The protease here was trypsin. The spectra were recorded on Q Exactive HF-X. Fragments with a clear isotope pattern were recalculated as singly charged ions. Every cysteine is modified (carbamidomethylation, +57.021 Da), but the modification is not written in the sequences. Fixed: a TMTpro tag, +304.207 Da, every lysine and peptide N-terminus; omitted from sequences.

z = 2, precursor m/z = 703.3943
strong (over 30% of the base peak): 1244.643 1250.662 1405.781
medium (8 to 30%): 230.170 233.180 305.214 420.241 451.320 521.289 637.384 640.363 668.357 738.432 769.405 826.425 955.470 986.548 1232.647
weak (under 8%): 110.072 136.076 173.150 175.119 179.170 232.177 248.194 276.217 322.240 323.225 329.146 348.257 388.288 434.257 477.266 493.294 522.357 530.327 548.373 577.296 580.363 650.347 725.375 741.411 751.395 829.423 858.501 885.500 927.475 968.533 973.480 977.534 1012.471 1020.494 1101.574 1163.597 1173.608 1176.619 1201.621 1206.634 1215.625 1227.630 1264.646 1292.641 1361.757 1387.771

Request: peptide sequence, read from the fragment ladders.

For precursor m/z 703.3943 and charge 2+: neutral mass 1404.774 Da.

In the y series, reading runs from the C-terminus and begins at water plus a proton (19.018):
y1 451.320: +432.302 = K(+304.21)
y2 580.363: +129.043 = E
y3 637.384: +57.021 = G
y4 738.432: +101.048 = T
y5 885.500: +147.068 = F
y6 986.548: +101.048 = T
End of the y ladder to MH+: 419.23 = D with the terminal +304.21

Beginning at a proton (1.007), read the b ions from the N-terminus:
b1 420.241: +419.234 = D with the terminal +304.21
b2 521.289: +101.048 = T
b3 668.357: +147.068 = F
b4 769.405: +101.048 = T
b5 826.425: +57.020 = G
b6 955.470: +129.045 = E
What is left from the last b ion to MH+ less water: 432.30 = K(+304.21)

Peptide: DTFTGEK | calculated mass: 1404.775 Da.

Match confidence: 0.99
Fragment matches: 305.214 -> cleaved tag | 420.241 -> b1 | 451.320 -> y1 | 493.294 -> a2 | 521.289 -> b2 | 580.363 -> y2 | 637.384 -> y3 | 640.363 -> a3 | 650.347 -> b3-H2O | 668.357 -> b3 | 738.432 -> y4 | 741.411 -> a4 | 751.395 -> b4-H2O | 769.405 -> b4 | 826.425 -> b5 | 885.500 -> y5 | 927.475 -> a6 | 955.470 -> b6 | 968.533 -> y6-H2O | 986.548 -> y6 | 1405.781 -> p